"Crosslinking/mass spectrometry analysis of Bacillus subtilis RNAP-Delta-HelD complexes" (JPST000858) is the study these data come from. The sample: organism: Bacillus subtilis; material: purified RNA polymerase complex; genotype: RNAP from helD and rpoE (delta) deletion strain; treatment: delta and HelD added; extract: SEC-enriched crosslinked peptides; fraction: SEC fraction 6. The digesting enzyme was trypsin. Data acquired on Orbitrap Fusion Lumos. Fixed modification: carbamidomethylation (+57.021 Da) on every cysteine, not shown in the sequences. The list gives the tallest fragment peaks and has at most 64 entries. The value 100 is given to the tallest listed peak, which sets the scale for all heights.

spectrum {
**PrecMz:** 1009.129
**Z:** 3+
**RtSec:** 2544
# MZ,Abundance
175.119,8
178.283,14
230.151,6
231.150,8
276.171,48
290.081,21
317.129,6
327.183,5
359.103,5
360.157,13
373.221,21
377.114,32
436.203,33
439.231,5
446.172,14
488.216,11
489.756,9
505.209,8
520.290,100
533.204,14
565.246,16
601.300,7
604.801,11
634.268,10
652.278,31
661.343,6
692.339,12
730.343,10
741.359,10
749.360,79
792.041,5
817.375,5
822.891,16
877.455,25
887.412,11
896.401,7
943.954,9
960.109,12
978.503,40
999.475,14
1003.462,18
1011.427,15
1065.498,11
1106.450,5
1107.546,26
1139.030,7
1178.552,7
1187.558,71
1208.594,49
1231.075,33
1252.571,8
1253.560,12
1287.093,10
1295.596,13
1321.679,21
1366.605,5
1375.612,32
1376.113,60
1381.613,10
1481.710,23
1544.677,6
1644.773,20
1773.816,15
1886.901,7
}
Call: FKCESPFDQLEYCLTETKGGDFPTR (0.99)
Modified residues: only the fixed ones; Theoretical neutral mass: 3024.3634 Da; Share of listed intensity explained: 93%; Bond coverage: 22 of 24
Identified fragments: 175.12 -> y1, 230.15 -> TK internal, 276.17 -> b2, 290.08 -> CE internal, 359.10 -> CES-H2O internal, 360.16 -> PFD internal, 373.22 -> y3, 377.11 -> CES internal, 436.20 -> b3, 439.23 -> y8++, 488.22 -> PFDQ internal, 489.76 -> y9++, 505.21 -> KCES internal, 520.29 -> y4, 565.25 -> b4, 601.30 -> PFDQL internal, 604.80 -> y11++, 634.27 -> b5-H2O, 652.28 -> b5, 661.34 -> y12++, 692.34 -> y6, 730.34 -> PFDQLE internal, 741.36 -> y13++, 749.36 -> y7, 822.89 -> y14++, 877.46 -> y8, 887.41 -> y15++, 896.40 -> b7, 943.95 -> y16++, 960.11 -> y24+++, 978.50 -> y9, 999.48 -> y17-NH3++, 1003.46 -> precursor-NH3+++, 1011.43 -> b8, 1065.50 -> y18++, 1107.55 -> y10, 1178.55 -> y20-H2O++, 1187.56 -> y20++, 1208.59 -> y11, 1231.08 -> y21++, 1252.57 -> b10, 1253.56 -> b21++, 1287.09 -> y22-NH3++, 1295.60 -> y22++, 1321.68 -> y12, 1366.61 -> b23-H2O++, 1375.61 -> b23++, 1376.11 -> b23++ M+1, 1381.61 -> b11, 1481.71 -> y13, 1544.68 -> b12, 1644.77 -> y14, 1773.82 -> y15, 1886.90 -> y16